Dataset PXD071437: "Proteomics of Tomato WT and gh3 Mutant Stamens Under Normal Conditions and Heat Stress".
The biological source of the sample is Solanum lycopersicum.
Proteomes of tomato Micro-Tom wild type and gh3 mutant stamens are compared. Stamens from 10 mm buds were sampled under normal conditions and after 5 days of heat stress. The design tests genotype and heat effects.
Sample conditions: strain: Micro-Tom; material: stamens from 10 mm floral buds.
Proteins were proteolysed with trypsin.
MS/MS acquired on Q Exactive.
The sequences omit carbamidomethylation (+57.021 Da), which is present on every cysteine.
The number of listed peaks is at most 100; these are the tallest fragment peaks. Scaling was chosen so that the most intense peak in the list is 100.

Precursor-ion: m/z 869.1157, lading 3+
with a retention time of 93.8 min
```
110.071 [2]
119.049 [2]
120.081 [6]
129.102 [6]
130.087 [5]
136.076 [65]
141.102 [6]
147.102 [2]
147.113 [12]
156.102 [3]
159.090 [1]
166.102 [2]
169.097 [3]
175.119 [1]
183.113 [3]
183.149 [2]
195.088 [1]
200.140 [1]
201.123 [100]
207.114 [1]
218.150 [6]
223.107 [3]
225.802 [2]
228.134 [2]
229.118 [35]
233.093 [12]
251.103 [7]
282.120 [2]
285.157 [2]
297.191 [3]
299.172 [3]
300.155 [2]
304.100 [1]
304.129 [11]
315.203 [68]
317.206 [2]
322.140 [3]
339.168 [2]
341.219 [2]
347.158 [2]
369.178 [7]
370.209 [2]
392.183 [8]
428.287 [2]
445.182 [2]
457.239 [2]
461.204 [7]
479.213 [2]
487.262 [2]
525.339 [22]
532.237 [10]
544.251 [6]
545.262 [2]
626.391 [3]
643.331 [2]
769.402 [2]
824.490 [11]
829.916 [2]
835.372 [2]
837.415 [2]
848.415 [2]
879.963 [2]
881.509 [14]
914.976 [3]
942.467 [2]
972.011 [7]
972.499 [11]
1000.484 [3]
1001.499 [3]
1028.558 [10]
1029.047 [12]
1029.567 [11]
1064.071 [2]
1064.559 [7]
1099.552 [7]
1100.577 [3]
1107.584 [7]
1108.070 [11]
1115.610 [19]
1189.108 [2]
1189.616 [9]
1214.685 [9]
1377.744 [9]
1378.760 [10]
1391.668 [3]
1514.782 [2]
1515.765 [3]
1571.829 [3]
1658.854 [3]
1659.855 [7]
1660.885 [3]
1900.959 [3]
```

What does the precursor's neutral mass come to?
Take the m/z, subtract 1.00728, multiply what remains by 3, and you get 2604.325 Da.

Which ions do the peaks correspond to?
y1 147.113
y2 218.150
y3 315.203
y4 428.287
y5 525.339
y6 626.391
y8 824.490
y9 881.509
y11 1115.610
y12 1214.685
y13 1377.744
y14 1514.782
y15 1571.829
y16 1658.854
y18^2+ 914.976
y19^2+ 972.011
y21^2+ 1064.071
y22^2+ 1107.584
y23^2+ 1189.108
b2 229.118
b3 392.183
b4 479.213
b8 848.415
b13 1391.668
y1-H2O 129.102
y1-NH3 130.087
y2-H2O 200.140
y3-H2O 297.191
b4-H2O 461.204
b5-H2O 532.237
a2 201.123
int(PA-CO) 141.102
int(PA) 169.097
int(GH) 195.088
int(YS-CO) 223.107
int(LN) 228.134
int(YS-H2O) 233.093
int(YS) 251.103
int(SGH) 282.120
int(NAV) 285.157
int(ALN) 299.172
int(PTT) 300.155
int(YSA-H2O) 304.129
int(YSA) 322.140
int(ALNA) 370.209
int(SGHY) 445.182
Imm-H 110.071
Imm-F 120.081
Imm-Y 136.076

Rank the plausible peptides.
  DIYSALNAVSGHYVSFGPTTPIPAK: 99%